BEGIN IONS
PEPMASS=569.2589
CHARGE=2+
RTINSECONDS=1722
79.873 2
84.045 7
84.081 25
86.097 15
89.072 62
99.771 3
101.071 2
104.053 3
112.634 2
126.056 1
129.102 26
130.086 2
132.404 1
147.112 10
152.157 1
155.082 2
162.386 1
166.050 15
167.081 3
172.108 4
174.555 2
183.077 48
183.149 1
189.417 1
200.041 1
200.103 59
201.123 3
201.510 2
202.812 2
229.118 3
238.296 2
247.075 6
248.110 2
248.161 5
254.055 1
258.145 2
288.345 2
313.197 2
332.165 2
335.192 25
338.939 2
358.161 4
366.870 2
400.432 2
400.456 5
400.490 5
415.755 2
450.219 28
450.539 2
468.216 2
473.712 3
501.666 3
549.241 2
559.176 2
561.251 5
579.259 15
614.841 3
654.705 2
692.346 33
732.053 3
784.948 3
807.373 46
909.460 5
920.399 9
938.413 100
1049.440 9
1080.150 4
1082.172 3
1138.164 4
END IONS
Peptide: AQMDLEDSTK [high, 99%]
Molecular formula: C45H76N12O20S
Intensity explained: 74%
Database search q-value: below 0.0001
Order not fixed by the main ion series: A1-Q2
Fragment assignments: 84.045 [Imm-E-H2O], 84.081 [Imm-K-NH3], 86.097 [Imm-L/I], 101.071 [Imm-Q], 104.053 [Imm-M], 129.102 [y1-H2O], 130.086 [y1-NH3], 147.112 [y1], 172.108 [a2], 183.077 [b2-NH3], 200.103 [b2], 201.123 [int. DL-CO], 229.118 [int. DL], 247.075 [int. MD], 248.161 [y2], 335.192 [y3], 358.161 [int. DLE], 450.219 [y4], 561.251 [y5-H2O], 579.259 [y5], 692.346 [y6], 807.373 [y7], 920.399 [y8-H2O], 938.413 [y8], 1049.440 [y9-NH3]

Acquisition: Species sampled: Schistosoma mansoni. Digested with trypsin.